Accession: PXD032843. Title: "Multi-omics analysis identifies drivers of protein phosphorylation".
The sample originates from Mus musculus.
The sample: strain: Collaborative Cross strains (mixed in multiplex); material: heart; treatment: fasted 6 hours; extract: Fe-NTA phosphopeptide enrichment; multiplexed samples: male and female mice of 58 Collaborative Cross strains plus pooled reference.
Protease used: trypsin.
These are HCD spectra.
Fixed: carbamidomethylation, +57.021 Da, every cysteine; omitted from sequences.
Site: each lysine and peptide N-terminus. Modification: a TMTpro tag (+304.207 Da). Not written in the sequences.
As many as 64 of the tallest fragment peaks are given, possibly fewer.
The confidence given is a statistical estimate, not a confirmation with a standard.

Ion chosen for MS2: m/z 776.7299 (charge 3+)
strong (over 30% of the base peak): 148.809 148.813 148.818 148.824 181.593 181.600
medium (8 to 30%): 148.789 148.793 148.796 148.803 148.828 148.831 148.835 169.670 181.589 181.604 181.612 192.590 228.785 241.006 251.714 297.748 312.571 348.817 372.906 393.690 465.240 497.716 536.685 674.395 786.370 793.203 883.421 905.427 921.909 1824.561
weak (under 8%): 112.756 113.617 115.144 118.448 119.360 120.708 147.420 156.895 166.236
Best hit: KASGPS(+79.97)TQPPPSSDGAR, very weak, 25%; or KAS(+79.97)GPSTQPPPSSDGAR, very weak, 20%; or KASGPST(+79.97)QPPPSSDGAR, very weak, 10%
Positional isomers that this scan does not fully resolve.
Precursor neutral mass: 2327.168 Da
Peak annotations (first sequence): 883.421 [y9], 393.690 [y8^2], 786.370 [y8], 674.395 [b8-98^2]